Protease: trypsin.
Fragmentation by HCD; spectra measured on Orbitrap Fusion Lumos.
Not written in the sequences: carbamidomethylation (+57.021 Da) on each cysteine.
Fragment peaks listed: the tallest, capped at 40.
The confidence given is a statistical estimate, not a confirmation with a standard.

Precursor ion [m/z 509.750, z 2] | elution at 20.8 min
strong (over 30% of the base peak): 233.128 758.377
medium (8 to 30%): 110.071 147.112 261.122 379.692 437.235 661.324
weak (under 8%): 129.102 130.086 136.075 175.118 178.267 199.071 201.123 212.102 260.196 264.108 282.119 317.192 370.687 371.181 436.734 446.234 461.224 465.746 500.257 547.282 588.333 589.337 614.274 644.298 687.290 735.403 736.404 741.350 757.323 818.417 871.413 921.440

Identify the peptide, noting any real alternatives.
PYPNTEAAR
Estimated probability: 0.99

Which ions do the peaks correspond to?
* 136.08 = imm. Y
* 175.12 = y1
* 212.10 = PN internal
* 233.13 = a2
* 261.12 = b2
* 317.19 = y3
* 370.69 = y7-H2O²⁺
* 371.18 = y7-NH3²⁺
* 379.69 = y7²⁺
* 446.23 = y4
* 461.22 = y8²⁺
* 547.28 = y5
* 644.30 = y6-NH3
* 661.32 = y6
* 741.35 = y7-NH3
* 758.38 = y7
* 921.44 = y8

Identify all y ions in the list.
y1, y3, y4, y5, y6, y7 and y8.

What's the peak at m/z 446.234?
m/z 446.234 represents y4, namely the last 4 residues (EAAR), charge 1+.